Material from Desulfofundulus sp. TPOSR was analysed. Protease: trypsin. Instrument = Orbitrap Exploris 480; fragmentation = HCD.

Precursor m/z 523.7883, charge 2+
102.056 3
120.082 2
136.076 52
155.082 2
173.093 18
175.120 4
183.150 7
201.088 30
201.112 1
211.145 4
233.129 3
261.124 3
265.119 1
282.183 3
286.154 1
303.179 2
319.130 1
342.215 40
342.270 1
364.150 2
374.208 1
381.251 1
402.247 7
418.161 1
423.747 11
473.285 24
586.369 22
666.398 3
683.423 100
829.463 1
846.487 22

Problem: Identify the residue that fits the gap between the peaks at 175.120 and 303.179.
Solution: The spacing of 128.059 matches glutamine (Q), whose residue mass is 128.059.

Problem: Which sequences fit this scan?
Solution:
1. AEYPLAVQR (very high)

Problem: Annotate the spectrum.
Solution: imm. E at 102.056 | imm. Y at 136.076 | a2 at 173.093 | y1 at 175.120 | internal PL-CO at 183.150 | b2 at 201.088 | internal PL at 211.145 | internal YP-CO at 233.129 | internal YP at 261.124 | internal PLA at 282.183 | y2-NH3 at 286.154 | y2 at 303.179 | y6^2+ at 342.215 | b3 at 364.150 | internal YPL at 374.208 | internal PLAV at 381.251 | y3 at 402.247 | y7^2+ at 423.747 | y4 at 473.285 | y5 at 586.369 | y6-NH3 at 666.398 | y6 at 683.423 | y7-NH3 at 829.463 | y7 at 846.487